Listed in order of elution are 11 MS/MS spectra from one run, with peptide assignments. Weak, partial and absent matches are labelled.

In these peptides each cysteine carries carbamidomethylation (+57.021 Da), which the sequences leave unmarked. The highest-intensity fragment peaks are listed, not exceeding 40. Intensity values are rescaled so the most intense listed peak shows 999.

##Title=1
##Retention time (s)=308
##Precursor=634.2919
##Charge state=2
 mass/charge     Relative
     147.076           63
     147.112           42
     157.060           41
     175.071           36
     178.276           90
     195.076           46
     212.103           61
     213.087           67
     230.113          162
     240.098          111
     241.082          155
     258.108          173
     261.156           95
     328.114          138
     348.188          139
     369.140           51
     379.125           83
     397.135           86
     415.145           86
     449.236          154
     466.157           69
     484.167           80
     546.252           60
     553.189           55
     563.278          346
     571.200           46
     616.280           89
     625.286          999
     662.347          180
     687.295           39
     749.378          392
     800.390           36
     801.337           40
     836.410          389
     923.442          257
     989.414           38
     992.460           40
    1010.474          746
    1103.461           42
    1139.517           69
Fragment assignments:
y1: 147.112
y2: 261.156
y3: 348.188
y4: 449.236
y5: 563.278
y6: 662.347
y7: 749.378
y8: 836.410
y9: 923.442
y10: 1010.474
y11: 1139.517
b2: 258.108
y5-NH3: 546.252
y10-H2O: 992.460
b2-H2O: 240.098
b2-NH3: 241.082
b3-NH3: 328.114
b4-NH3: 415.145
b7-H2O: 687.295
b8-H2O: 801.337
b10-H2O: 989.414
b11-H2O: 1103.461
a2: 230.113
parent-H2O^2: 625.286
internal SS-CO: 147.076
internal SS-H2O: 157.060
internal SS: 175.071
First choice: QESSSSVNTSNK
Certainty: near certain, 99%
Precursor mass error: +0.4 ppm
Share of listed intensity explained: 85%
Backbone bonds with an ion: 11 of 11
Protein match: Tyrosine-protein phosphatase non-receptor type 13 (PTPN13, Q12923)
Measured neutral mass: 1266.569 Da

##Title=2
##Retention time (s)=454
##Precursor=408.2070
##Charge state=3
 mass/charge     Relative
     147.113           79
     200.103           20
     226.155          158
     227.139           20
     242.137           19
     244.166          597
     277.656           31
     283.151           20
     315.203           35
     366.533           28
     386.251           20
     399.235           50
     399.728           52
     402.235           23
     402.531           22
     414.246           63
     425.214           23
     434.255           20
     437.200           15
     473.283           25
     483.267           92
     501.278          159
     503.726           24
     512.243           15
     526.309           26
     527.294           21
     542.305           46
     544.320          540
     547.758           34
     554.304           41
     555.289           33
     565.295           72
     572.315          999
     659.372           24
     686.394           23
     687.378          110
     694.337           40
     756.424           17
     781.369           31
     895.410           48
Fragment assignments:
y1: 147.113
y3: 434.255
y4: 565.295
y4^2: 283.151
y5: 694.337
y6: 781.369
y7: 895.410
y8^2: 512.243
y9^2: 547.758
y8-NH3^2: 503.726
b4-NH3: 425.214
parent-NH3^3: 402.531
First choice: KAQNSEMRMK
Certainty: very likely, 90%
Precursor mass error: +2.7 ppm
Share of listed intensity explained: 11%
Backbone bonds with an ion: 8 of 9
Protein match: Kinesin-like protein KIF2C (KIF2C, Q99661)
Measured neutral mass: 1221.599 Da
Likely also present: RSAVSAPK, 2+, precursor 408.24. Ions: y2 244.166, y3 315.203, y4 402.235, b4 414.246, b5 501.278, b6 572.315, y7 659.372

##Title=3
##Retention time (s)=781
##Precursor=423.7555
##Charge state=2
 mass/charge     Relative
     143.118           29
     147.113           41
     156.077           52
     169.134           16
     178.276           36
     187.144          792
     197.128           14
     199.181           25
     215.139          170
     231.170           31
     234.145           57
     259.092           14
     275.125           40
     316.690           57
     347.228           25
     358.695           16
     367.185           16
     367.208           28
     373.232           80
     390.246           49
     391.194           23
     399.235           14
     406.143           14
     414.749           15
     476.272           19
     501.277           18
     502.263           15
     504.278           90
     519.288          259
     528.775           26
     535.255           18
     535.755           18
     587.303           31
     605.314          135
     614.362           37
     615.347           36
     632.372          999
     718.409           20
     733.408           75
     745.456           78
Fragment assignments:
y1: 147.113
y2: 234.145
y3: 390.246
y4: 519.288
y5: 632.372
y5^2: 316.690
y6: 745.456
y6^2: 373.232
b2: 215.139
y4-H2O: 501.277
y4-NH3: 502.263
y5-H2O: 614.362
y5-NH3: 615.347
b2-H2O: 197.128
a2: 187.144
parent-H2O^2: 414.749
internal IER: 399.235
First choice: TLIERSK
Certainty: near certain, 99%
Precursor mass error: -0.7 ppm
Share of listed intensity explained: 77%
Backbone bonds with an ion: 6 of 6
Measured neutral mass: 845.496 Da

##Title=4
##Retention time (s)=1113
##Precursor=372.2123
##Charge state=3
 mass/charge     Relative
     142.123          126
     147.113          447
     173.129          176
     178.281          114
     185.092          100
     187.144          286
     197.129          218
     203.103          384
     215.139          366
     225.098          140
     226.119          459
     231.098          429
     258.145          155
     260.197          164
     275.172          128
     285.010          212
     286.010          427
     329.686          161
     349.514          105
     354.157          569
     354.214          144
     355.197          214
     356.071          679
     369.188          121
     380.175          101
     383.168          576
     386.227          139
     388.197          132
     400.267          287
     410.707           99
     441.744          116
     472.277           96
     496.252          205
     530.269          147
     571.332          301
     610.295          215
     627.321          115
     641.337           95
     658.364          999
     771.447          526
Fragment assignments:
y1: 147.113
y3: 400.267
y5: 571.332
y6: 658.364
y6^2: 329.686
y7: 771.447
y7^2: 386.227
b2: 215.139
y6-NH3: 641.337
y8-H2O^2: 441.744
b2-H2O: 197.129
a2: 187.144
internal LSG: 258.145
First choice: LTELSGNPRK
Certainty: near certain, 99%
Precursor mass error: +0.8 ppm
Share of listed intensity explained: 39%
Backbone bonds with an ion: 6 of 9
Measured neutral mass: 1113.615 Da

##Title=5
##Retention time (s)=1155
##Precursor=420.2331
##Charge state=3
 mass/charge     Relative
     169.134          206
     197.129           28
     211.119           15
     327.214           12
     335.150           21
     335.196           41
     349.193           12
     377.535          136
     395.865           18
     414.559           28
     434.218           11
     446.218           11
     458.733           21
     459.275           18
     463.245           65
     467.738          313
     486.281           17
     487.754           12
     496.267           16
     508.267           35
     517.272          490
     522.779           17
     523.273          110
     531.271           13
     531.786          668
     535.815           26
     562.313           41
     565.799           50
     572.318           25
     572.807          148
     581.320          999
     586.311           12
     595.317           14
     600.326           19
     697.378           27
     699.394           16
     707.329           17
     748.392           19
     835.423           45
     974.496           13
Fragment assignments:
y3: 463.245
y4: 562.313
y5: 748.392
y6: 835.423
y7^2: 496.267
y8^2: 531.786
y9^2: 581.320
b2: 197.129
b6: 697.378
b6^2: 349.193
y3-NH3: 446.218
y7-NH3: 974.496
y7-NH3^2: 487.754
y8-H2O^2: 522.779
y8-NH3^2: 523.273
y9-H2O^2: 572.318
y9-NH3^2: 572.807
a2: 169.134
parent-NH3^3: 414.559
internal VAR: 327.214
First choice: PVARSWVCRK
Certainty: near certain, 99%
Precursor mass error: +0.8 ppm
Share of listed intensity explained: 66%
Backbone bonds with an ion: 7 of 9
Measured neutral mass: 1257.677 Da

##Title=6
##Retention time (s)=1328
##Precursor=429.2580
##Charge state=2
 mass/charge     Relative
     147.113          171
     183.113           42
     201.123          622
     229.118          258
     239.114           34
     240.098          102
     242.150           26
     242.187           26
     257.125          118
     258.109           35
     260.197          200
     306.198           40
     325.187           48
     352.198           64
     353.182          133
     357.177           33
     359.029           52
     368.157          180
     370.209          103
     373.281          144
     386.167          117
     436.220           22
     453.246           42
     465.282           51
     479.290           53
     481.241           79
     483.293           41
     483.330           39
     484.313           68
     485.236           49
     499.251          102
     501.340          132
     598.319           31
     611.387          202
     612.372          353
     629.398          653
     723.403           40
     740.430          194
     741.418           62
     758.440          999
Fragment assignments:
y1: 147.113
y2: 260.197
y3: 373.281
y4: 501.340
y5: 629.398
y6: 758.440
b2: 229.118
b3: 357.177
b4: 485.236
b5: 598.319
y2-H2O: 242.187
y4-H2O: 483.330
y4-NH3: 484.313
y5-NH3: 612.372
y6-H2O: 740.430
y6-NH3: 741.418
a2: 201.123
internal EQ-H2O: 240.098
internal QI: 242.150
internal QQ: 257.125
internal EQ: 258.109
internal EQQ-H2O: 368.157
internal QQI: 370.209
internal EQQ: 386.167
internal QQIL: 483.293
internal EQQI: 499.251
First choice: VEQQILK
Certainty: near certain, 99%
Precursor mass error: -0.4 ppm
Share of listed intensity explained: 84%
Backbone bonds with an ion: 6 of 6
Measured neutral mass: 856.501 Da

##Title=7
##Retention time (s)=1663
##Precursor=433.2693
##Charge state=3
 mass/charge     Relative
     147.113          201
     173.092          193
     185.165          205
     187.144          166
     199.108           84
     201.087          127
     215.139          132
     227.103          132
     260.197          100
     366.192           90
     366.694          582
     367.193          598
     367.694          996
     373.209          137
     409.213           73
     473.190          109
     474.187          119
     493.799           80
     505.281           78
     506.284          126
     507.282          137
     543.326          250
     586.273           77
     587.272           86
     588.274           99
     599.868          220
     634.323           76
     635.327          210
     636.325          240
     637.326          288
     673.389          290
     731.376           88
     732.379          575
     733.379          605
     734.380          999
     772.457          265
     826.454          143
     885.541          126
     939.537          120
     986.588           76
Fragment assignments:
y1: 147.113
y2: 260.197
y3^2: 187.144
y9^2: 543.326
y10^2: 599.868
a2: 185.165
First choice: VLQTRNVNLIK
Certainty: very likely, 90%
Precursor mass error: -1.3 ppm
Share of listed intensity explained: 12%
Backbone bonds with an ion: 5 of 10
Protein match: WD repeat-containing protein 43 (WDR43, Q15061)
Measured neutral mass: 1296.786 Da

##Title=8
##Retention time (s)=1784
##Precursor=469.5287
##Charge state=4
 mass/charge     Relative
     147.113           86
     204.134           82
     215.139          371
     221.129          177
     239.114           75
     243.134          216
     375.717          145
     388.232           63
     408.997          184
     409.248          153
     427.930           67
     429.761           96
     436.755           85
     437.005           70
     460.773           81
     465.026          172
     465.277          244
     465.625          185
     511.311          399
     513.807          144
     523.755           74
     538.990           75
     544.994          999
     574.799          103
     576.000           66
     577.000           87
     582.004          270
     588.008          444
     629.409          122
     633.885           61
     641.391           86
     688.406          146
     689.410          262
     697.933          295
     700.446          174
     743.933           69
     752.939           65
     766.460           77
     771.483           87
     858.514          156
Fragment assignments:
y1: 147.113
y2: 204.134
y6: 629.409
y7: 700.446
y8: 771.483
y9: 858.514
y9^2: 429.761
y10^2: 465.277
y11^2: 513.807
y13^2: 641.391
y13^3: 427.930
y14^2: 697.933
y14^3: 465.625
y15^2: 766.460
y15^3: 511.311
y16^3: 544.994
y16^4: 408.997
y17^3: 588.008
b2: 243.134
b6^2: 375.717
b17^3: 577.000
a2: 215.139
parent-H2O^4: 465.026
internal TH: 239.114
y16^4 isotope: 409.248
First choice: LETHIRVPASAAGRVIGK
Certainty: near certain, 99%
Precursor mass error: +0.4 ppm
Share of listed intensity explained: 76%
Backbone bonds with an ion: 14 of 17
Measured neutral mass: 1874.086 Da

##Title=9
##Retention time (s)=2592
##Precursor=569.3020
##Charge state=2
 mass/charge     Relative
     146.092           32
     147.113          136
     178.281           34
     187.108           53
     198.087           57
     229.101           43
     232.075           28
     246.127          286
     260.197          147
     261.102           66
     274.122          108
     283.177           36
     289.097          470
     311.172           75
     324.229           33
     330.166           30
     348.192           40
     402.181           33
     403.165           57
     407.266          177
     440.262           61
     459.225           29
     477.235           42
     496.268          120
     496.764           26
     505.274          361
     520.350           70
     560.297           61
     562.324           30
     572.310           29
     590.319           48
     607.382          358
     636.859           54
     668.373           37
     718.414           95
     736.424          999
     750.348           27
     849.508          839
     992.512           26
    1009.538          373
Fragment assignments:
y1: 147.113
y2: 260.197
y3: 407.266
y4: 520.350
y5: 607.382
y6: 736.424
y7: 849.508
y8: 1009.538
y8^2: 505.274
b3: 289.097
b4: 402.181
y6-H2O: 718.414
y8-NH3: 992.512
y8-H2O^2: 496.268
y8-NH3^2: 496.764
a3: 261.102
parent-H2O^2: 560.297
internal AC: 232.075
internal CL-CO: 246.127
internal CL: 274.122
internal LES: 330.166
internal SLF: 348.192
internal CLE: 403.165
internal ESLF: 477.235
First choice: GACLESLFLK
Certainty: near certain, 99%
Precursor mass error: -0.5 ppm
Share of listed intensity explained: 88%
Backbone bonds with an ion: 8 of 9
Measured neutral mass: 1136.589 Da

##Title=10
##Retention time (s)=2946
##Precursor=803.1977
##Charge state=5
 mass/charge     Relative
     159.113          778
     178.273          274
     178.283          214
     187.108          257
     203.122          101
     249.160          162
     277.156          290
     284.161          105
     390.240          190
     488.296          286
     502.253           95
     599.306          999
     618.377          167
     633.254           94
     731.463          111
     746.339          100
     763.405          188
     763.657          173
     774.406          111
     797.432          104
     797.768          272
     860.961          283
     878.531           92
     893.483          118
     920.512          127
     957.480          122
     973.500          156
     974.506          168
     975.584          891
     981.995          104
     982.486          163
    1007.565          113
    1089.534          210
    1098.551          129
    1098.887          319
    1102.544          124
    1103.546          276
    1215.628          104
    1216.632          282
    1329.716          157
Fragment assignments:
y5: 618.377
y6: 731.463
y7: 878.531
y8: 975.584
y8^2: 488.296
y14^2: 860.961
y26^3: 1098.551
b2: 187.108
a2: 159.113
internal PEYEN: 633.254
internal PEYENI: 746.339
y26^3 isotope: 1098.887
First choice: SVTSLCAPEYENIRHYEEIPEYENLPFIMAIRK
Certainty: toss-up, 60%
Other candidates: something else - toss-up, 40%
Measured neutral mass: 4010.952 Da

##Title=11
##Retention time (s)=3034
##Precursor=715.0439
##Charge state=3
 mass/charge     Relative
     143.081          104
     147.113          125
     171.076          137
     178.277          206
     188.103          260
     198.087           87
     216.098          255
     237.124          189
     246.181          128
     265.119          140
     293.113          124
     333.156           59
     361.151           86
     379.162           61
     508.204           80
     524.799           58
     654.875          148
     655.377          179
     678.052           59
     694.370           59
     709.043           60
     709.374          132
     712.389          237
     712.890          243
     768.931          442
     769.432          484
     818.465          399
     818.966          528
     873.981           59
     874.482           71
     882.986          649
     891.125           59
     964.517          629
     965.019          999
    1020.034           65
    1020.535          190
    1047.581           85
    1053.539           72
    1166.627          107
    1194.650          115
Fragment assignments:
y1: 147.113
y2: 246.181
y10^2: 524.799
y12^2: 654.875
y13^2: 712.389
y14^2: 768.931
y15^2: 818.465
y16^2: 882.986
y17^2: 964.517
b2: 216.098
b3: 379.162
b4: 508.204
y16-H2O^2: 873.981
b2-H2O: 198.087
b3-H2O: 361.151
a2: 188.103
parent-H2O^3: 709.043
parent-NH3^3: 709.374
internal TY-CO: 237.124
internal TY: 265.119
internal YE: 293.113
internal FGQ: 333.156
y12^2 isotope: 655.377
y13^2 isotope: 712.890
y14^2 isotope: 769.432
y15^2 isotope: 818.966
y16-H2O^2 isotope: 874.482
y17^2 isotope: 965.019
First choice: NTYEVLDFLGRGTFGQVVK
Certainty: near certain, 99%
Precursor mass error: -0.5 ppm
Share of listed intensity explained: 85%
Backbone bonds with an ion: 9 of 18
Measured neutral mass: 2142.110 Da

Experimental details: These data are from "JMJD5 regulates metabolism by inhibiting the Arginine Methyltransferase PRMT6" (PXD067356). Species in the dataset: Homo sapiens and Mus musculus. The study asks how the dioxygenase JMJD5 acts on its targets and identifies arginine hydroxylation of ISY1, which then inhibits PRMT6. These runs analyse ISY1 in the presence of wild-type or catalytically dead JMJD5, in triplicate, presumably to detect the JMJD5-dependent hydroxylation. Experimental condition: genotype: JMJD5 catalytically dead mutant. The sample was digested using trypsin. Fragmentation: HCD; instrument: Orbitrap Fusion Lumos.